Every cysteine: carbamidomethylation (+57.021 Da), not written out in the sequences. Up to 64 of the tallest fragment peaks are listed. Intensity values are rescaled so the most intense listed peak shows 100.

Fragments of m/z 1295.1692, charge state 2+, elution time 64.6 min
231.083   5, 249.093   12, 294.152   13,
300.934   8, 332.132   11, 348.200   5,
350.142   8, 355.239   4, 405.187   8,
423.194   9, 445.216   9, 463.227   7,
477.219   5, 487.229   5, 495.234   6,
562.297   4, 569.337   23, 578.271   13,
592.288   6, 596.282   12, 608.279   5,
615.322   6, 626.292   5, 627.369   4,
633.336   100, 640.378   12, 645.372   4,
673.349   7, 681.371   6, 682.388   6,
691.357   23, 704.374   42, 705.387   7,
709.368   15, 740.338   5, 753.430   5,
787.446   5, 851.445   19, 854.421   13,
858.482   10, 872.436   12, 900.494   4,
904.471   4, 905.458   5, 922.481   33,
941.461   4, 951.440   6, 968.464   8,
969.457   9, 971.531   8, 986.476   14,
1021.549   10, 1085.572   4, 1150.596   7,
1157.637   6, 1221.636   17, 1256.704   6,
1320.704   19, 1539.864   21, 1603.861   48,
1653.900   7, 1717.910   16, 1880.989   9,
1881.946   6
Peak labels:
y2 +M(ox)K	294.152
y3 +E	423.194
y5 +PI	633.336
y6 +A	704.374
y7 +F	851.445
y8 +A	922.481
y9 +V	1021.549
y10 +E	1150.596
y11 +A	1221.636
y12 +V	1320.704
y15 +PSV	1603.861
y16 +N	1717.910
b3 +FVT	348.200
b4 +M(ox)	495.234
b5 +T	596.282
b6 +L	709.368
b7 +Y	872.436
b8 +N	986.476
y3-H2O	405.187
y5-CH4SO	569.337
y5-H2O	615.322
y6-CH4SO	640.378
y7-CH4SO	787.446
y8-CH4SO	858.482
y8-H2O	904.471
y8-NH3	905.458
y11-CH4SO	1157.637
y12-CH4SO	1256.704
y15-CH4SO	1539.864
y16-CH4SO	1653.900
b4-H2O	477.219
b5-H2O	578.271
b6-CH4SO	645.372
b6-H2O	691.357
b7-H2O	854.421
b8-H2O	968.464
b8-NH3	969.457
a6	681.371
int. TM(ox)-H2O	231.083
int. TM(ox)	249.093
int. TM(ox)T-H2O	332.132
int. TM(ox)T	350.142
int. TM(ox)TL	463.227
int. PIEM(ox)	487.229
Best hit: FVTM(ox)TLYNPSVVAEVAFAPIEM(ox)K [99%]
Modified residues: oxidation on M4 and oxidation on M22; Calculated monoisotopic mass: 2588.2906 Da; Error: +12.8 ppm; Intensity explained: 85%; Bonds covered: 16 of 22; Taxon: Carnobacterium maltaromaticum; Residues whose order the peaks leave open: F1-T3, P9-V11, P19-I20, M22-K23

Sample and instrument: The sample: material: bacterial cells; medium: meat simulation medium; time: exponential growth phase. The protein sample was treated with trypsin for digestion. Fragmentation was carried out by HCD, with Q Exactive HF-X as the instrument.